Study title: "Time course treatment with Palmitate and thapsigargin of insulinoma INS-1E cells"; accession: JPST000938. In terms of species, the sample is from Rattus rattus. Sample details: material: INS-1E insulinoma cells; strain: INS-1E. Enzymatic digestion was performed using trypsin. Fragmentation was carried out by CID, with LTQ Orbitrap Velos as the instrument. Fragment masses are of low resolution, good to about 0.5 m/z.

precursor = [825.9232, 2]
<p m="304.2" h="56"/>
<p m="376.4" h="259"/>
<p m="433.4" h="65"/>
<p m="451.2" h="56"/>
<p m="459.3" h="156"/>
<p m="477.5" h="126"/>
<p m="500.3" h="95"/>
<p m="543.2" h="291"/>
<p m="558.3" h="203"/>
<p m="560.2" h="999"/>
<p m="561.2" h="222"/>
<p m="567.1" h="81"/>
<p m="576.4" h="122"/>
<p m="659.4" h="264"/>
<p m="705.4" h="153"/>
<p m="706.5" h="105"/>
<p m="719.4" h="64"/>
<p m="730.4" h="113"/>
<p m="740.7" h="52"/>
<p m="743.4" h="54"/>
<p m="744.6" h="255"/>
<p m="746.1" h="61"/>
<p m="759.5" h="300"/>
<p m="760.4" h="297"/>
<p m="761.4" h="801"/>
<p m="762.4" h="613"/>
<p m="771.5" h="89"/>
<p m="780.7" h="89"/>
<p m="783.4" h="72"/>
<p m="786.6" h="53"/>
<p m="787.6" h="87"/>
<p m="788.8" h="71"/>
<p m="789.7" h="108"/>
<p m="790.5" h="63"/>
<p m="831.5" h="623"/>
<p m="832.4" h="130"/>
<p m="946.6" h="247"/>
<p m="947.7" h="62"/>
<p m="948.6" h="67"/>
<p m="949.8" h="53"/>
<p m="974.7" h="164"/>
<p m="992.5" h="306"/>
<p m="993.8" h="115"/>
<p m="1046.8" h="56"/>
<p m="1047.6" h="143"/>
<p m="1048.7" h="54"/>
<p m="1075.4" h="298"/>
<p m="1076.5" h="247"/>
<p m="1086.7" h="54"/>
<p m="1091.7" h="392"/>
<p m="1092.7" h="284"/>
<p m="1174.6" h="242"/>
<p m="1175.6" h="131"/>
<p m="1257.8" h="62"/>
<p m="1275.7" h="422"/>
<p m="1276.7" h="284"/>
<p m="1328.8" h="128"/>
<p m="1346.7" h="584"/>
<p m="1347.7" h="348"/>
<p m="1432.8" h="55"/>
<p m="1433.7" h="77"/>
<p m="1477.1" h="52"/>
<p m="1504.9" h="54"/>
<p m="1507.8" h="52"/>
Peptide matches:
* (+304.21)-ATVEDTAVPAGC(+57.02)R: secure
Modifications: an iTRAQ 8-plex tag on the N-terminus and carbamidomethylation on C12 | Elemental formula: C61[13C]7H115N20[15N]O24S | Calculated mass: 1649.8350 Da | Bonds covered: 8 of 12 | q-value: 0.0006 | Observed mass: 1649.832 Da
Peak identities: 560.2: y5, 659.4: y6 +V, 730.4: y7 +A, 831.5: y8 +T, 946.6: y9 +D, 1075.4: y10 +E, 1174.6: y11 +V, 1275.7: y12 +T, 376.4: b1 +(+304.21)-A, 477.5: b2 +T, 576.4: b3 +V, 705.4: b4 +E, 992.5: b7 +DTA, 1091.7: b8 +V, 543.2: y5-NH3, 1257.8: y12-H2O, 459.3: b2-H2O, 558.3: b3-H2O, 974.7: b7-H2O, 561.2: y5 M+1, 832.4: y8 M+1, 947.7: y9 M+1, 1076.5: y10 M+1, 1092.7: b8 M+1, 1175.6: y11 M+1, 1276.7: y12 M+1